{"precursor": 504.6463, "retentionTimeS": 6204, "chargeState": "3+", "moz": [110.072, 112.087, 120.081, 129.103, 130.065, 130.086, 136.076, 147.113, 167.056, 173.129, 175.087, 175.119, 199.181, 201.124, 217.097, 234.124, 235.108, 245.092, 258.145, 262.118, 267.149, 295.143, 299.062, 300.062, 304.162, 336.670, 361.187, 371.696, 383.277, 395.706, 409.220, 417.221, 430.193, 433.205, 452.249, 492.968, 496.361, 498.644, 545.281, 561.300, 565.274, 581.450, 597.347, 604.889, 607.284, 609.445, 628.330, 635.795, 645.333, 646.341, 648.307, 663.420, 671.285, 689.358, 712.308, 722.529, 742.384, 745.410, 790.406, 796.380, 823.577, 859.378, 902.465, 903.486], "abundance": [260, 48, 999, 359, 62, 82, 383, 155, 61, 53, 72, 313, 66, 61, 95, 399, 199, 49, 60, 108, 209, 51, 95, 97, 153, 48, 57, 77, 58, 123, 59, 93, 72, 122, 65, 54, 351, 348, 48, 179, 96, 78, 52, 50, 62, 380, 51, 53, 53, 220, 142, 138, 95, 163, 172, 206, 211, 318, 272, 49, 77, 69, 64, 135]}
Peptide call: RLLIILTQKEER
Conf.: 99%
Modifications: none
Formula: C67H122N20O19
Explained intensity: 34%
Bonds covered: 9 of 11
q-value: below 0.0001
Taxon: Drosophila melanogaster
Observed mass: 1510.917 Da
Residues whose order the peaks leave open: R1-L3
Interpreted peaks: 112.087 is imm R-17, 175.119 is y1, 304.162 is y2, 336.670 is y5-17(2+), 383.277 is b3, 395.706 is y6(2+), 433.205 is y3, 452.249 is y7(2+), 496.361 is b4, 498.644 is precursor-18(3+), 561.300 is y4, 581.450 is a5, 604.889 is b10(2+), 609.445 is b5, 689.358 is y5, 722.529 is b6, 790.406 is y6, 823.577 is b7, 903.486 is y7

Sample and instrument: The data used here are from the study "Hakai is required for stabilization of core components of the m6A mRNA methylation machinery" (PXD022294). The sample material stems from Drosophila melanogaster. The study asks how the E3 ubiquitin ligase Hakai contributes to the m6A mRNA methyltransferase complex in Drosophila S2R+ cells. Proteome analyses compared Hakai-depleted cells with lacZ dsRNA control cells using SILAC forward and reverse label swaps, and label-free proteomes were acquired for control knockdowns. Sample details: strain: S2R+; material: cells; genotype: control knockdown (lacZ dsRNA). The sample was digested using trypsin. The peptide ions were fragmented by HCD; the mass spectrometer was Q Exactive Plus.